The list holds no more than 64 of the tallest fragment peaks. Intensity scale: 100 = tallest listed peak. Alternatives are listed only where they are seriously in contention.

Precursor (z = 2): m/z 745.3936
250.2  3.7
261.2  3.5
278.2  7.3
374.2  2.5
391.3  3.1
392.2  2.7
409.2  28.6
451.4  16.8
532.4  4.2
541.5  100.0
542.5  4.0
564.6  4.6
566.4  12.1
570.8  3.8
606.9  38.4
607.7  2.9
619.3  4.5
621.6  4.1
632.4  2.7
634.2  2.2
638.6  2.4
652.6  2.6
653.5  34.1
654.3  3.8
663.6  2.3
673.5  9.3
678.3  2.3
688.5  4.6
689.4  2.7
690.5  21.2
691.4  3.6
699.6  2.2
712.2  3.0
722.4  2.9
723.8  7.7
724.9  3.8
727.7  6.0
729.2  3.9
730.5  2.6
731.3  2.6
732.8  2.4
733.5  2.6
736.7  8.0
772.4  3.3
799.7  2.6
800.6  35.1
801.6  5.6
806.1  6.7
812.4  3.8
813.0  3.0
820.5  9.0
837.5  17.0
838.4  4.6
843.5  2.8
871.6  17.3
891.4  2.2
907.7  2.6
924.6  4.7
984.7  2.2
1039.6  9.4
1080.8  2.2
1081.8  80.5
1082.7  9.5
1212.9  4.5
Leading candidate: NYMPLAFSDK[TMTpro]
Estimated probability: 99%
Runners-up: none
Modified residues: a TMTpro tag on K10; Precursor error: +8.0 ppm; Cleavages seen: 9 of 9; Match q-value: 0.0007; Protein: Dynactin subunit 4 (DCTN4, Q9UJW0); Location: 172-181; Organism: Homo sapiens; Observed mass: 1488.773 Da; Order taken from the database: none
Ions assigned: 541.5 y(7)++; 1081.8 y(7); 606.9 y(8)++; 800.6 y(4); 653.5 y(3); 409.2 b(3); 690.5 b(6); 871.6 y(5); 837.5 b(7); 451.4 y(1); 566.4 y(2); 1082.7 y(7) M+1; 1039.6 b(9); 673.5 b(6)-NH3; 820.5 b(7)-NH3; 278.2 b(2); 801.6 y(4) M+1; 924.6 b(8); 838.4 b(7) M+1; 688.5 y(9)++; 619.3 b(5); 1212.9 y(8); 654.3 y(3) M+1; 250.2 a(2); 691.4 b(6) M+1; 261.2 b(2)-NH3; 391.3 b(3)-H2O; 984.7 y(6)

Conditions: Organism(s): Homo sapiens. Recorded for this sample: strain: Ramos; material: cells. Protease used: trypsin. Fragmentation was done with CID. Fragment masses are of low resolution, good to about 0.5 m/z.